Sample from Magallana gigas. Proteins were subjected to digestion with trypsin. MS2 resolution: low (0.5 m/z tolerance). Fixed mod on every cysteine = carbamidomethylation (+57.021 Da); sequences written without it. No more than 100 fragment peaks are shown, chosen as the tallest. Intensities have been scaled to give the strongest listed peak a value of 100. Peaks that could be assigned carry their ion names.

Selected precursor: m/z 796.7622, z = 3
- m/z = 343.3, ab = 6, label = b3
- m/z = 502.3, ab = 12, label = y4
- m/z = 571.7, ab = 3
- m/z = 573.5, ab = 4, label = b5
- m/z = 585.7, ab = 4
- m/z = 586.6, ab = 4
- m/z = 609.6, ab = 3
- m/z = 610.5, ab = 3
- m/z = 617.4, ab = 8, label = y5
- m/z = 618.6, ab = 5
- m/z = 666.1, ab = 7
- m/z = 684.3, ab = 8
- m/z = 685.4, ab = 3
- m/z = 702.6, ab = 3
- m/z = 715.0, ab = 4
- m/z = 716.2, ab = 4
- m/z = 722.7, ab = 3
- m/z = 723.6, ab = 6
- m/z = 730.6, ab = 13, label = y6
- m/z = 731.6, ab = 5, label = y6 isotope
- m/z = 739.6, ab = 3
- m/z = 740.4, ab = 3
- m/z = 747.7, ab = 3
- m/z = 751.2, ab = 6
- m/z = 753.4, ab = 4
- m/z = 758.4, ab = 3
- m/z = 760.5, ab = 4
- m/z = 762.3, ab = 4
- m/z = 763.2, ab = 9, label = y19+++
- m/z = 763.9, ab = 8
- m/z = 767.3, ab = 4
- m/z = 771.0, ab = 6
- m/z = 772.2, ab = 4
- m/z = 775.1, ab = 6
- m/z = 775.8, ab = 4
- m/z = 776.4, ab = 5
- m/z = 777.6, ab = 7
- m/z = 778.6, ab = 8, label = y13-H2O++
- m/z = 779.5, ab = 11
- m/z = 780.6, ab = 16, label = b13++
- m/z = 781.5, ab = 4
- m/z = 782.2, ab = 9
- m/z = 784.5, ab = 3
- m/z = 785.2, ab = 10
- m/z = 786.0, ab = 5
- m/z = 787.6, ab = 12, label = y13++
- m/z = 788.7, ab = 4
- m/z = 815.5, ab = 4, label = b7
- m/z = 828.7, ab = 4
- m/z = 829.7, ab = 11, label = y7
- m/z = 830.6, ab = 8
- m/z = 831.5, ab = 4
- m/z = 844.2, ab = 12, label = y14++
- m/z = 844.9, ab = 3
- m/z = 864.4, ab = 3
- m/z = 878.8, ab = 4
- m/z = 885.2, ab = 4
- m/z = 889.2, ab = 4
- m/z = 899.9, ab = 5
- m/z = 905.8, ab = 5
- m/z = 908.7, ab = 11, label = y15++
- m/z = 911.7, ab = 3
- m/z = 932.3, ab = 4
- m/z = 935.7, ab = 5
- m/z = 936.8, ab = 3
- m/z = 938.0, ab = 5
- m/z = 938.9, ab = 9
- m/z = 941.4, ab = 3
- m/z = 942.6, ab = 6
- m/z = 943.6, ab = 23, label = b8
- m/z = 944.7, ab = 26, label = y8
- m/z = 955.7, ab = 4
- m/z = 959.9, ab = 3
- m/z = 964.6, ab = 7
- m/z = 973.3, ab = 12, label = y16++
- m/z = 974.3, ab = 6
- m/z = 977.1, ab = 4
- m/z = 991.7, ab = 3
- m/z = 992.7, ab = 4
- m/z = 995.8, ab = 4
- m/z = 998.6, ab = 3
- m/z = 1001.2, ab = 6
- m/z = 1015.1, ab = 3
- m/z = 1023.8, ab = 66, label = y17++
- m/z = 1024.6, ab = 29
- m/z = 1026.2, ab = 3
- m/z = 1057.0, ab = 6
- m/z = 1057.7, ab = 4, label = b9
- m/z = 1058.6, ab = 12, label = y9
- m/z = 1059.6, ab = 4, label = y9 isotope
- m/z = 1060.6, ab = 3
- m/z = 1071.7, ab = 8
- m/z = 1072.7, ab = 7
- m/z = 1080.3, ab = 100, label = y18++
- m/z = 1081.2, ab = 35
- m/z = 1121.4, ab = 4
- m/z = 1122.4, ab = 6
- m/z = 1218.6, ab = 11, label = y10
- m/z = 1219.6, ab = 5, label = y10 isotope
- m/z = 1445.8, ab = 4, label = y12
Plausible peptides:
#1 TKITEELKNICNDVLDLLEK: very strong
Modified residues: only the fixed ones | Elemental formula: C103H178N26O36S | Calculated monoisotopic mass: 2387.2618 Da | Error: +1.3 ppm | Cleavages seen: 16 of 19 | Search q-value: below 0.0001 | Species: Magallana gigas